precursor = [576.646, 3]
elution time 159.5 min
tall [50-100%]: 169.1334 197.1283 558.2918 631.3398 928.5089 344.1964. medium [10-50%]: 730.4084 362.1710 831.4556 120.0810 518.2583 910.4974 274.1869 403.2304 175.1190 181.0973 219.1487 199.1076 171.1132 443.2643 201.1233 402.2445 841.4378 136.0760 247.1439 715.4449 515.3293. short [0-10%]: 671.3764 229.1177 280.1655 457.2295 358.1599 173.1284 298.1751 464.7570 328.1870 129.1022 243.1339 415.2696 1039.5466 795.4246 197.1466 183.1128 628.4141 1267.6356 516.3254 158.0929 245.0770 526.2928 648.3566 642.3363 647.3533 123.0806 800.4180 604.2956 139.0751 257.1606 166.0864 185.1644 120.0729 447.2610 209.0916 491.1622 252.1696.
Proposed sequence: [Delta:H(2)C(2)]-AVFVDLEPTVIDEVR
Probability: 90%
PTMs: an acetaldehyde adduct on the N-terminus; Backbone bonds with an ion: 13 of 14; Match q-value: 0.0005; Order not fixed by the main ion series: A1-V2
Ion assignments: 120.0810 [F immonium], 158.0929 [y(1)-NH3], 169.1334 [a(2)], 171.1132 [PT-CO internal], 173.1284 [TV-CO internal], 175.1190 [y(1)], 181.0973 [PT-H2O internal], 183.1128 [TV-H2O internal], 197.1283 [b(2)], 199.1076 [PT internal], 201.1233 [TV internal], 219.1487 [VF-CO internal], 229.1177 [DL internal], 243.1339 [LE internal], 245.0770 [DE internal], 247.1439 [VF internal], 257.1606 [y(2)-NH3], 274.1869 [y(2)], 280.1655 [PTV-H2O internal], 298.1751 [PTV internal], 328.1870 [VDL internal], 344.1964 [b(3)], 358.1599 [DLE internal], 362.1710 [FVD internal], 403.2304 [y(3)], 415.2696 [a(4)], 443.2643 [b(4)], 457.2295 [VDLE internal], 464.7570 [y(8) 2+], 518.2583 [y(4)], 558.2918 [b(5)], 631.3398 [y(5)], 671.3764 [b(6)], 730.4084 [y(6)], 800.4180 [b(7)], 831.4556 [y(7)], 910.4974 [y(8)-H2O], 928.5089 [y(8)], 1039.5466 [y(9)-H2O]

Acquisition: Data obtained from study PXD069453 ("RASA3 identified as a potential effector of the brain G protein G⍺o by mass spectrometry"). This sample is of Mus musculus origin. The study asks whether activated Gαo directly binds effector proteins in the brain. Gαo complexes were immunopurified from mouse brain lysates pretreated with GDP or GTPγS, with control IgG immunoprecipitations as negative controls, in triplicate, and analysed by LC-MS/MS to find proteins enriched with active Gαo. Recorded for this sample: material: whole brain lysate immunoprecipitate; treatment: anti-Gαo IP, GDP; dose: 100 µM nucleotide; extract: gel plug in-gel tryptic digest. Protein digestion was performed with trypsin. Mass spectrometer used: Q Exactive Plus.